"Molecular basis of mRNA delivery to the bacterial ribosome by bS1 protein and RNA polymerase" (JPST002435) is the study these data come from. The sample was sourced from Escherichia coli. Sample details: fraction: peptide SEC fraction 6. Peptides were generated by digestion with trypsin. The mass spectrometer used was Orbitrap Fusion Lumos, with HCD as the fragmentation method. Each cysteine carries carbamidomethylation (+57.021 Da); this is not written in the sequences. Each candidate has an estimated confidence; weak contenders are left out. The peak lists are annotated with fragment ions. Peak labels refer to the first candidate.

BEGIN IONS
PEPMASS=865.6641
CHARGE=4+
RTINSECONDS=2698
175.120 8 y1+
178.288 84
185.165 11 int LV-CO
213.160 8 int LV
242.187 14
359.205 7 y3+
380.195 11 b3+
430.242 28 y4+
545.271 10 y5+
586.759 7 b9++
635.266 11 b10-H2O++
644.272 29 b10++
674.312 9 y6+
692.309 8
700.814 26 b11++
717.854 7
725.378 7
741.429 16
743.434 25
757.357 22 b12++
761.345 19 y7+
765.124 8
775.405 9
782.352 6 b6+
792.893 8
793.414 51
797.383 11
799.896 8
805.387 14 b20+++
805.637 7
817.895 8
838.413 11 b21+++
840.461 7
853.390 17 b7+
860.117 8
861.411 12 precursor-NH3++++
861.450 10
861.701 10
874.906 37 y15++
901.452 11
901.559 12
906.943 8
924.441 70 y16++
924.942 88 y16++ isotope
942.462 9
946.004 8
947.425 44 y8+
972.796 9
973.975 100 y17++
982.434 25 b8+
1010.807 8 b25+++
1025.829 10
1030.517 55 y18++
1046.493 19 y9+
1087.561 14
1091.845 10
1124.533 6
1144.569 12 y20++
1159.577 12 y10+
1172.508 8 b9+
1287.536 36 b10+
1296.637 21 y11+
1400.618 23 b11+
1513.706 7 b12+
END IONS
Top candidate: LEHLCEAEW[Trp->Kynurenin]DLLVVDEAHHLVWSEDAPSR - 90%
Molecular formula: C152H227N41O50S; Monoisotopic mass: 3458.6201 Da; Mass error: +2.1 ppm; Share of listed intensity explained: 67%; Order taken from the database: L1-H3, L4-E6, D15-H18, P27-S28